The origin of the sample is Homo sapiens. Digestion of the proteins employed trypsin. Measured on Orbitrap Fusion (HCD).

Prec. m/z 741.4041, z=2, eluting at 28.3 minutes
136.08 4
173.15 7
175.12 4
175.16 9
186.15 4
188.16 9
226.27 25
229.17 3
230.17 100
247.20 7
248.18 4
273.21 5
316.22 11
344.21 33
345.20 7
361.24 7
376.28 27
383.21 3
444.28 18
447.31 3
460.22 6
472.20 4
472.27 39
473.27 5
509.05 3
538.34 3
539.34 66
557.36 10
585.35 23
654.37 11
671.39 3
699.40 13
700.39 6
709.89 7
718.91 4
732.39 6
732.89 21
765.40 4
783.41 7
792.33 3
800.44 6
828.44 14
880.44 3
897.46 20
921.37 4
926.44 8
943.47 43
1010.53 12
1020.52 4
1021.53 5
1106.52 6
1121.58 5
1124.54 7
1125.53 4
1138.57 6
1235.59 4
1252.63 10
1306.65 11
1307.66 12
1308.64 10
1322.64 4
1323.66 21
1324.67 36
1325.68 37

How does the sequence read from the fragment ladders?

The precursor has m/z 741.4041 and charge 2+, which gives a neutral mass of 1480.794 Da.

Reading the y ions from the C-terminus, with water plus a proton (19.018) as the start:
y1 376.28: +357.26 = K(+229.16)
y2 539.34: +163.06 = Y
y3 654.37: +115.03 = D
y4 783.41: +129.04 = E
y5 897.46: +114.05 = N
y6 1010.53: +113.07 = L/I
Interval from the last y ion to the full peptide (MH+): 471.27 = a mass that would fit E + L/I, or N + Q, after taking off the terminal +229.16

From the N-terminus, the b series, with one proton (1.007) as its origin:
b1 344.21: +343.20 = N with the terminal +229.16
b2 472.27: +128.06 = Q
b3 585.35: +113.08 = L/I
b4 699.40: +114.05 = N
b5 828.44: +129.04 = E
b6 943.47: +115.03 = D
b7 1106.52: +163.05 = Y
End of the b ladder to MH+ - H2O: 357.27 = K(+229.16)

Answer: the peptide is [+229.1629]-NQLNEDYK[+229.1629], with calculated mass 1480.793 Da. The steps do not tell L from I, so the letters chosen there are not shown by the ladders.

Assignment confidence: very high
Peak annotations: 376.28 y1, 539.34 y2, 654.37 y3, 783.41 y4, 897.46 y5, 1010.53 y6, 344.21 b1, 472.27 b2, 585.35 b3, 699.40 b4, 828.44 b5, 943.47 b6, 1106.52 b7, 765.40 y4-H2O, 926.44 b6-NH3, 316.22 a1, 444.28 a2, 557.36 a3, 800.44 a5, 732.39 precursor-H2O^2+, 732.89 precursor-NH3^2+, 136.08 Imm-Y, 230.17 whole tag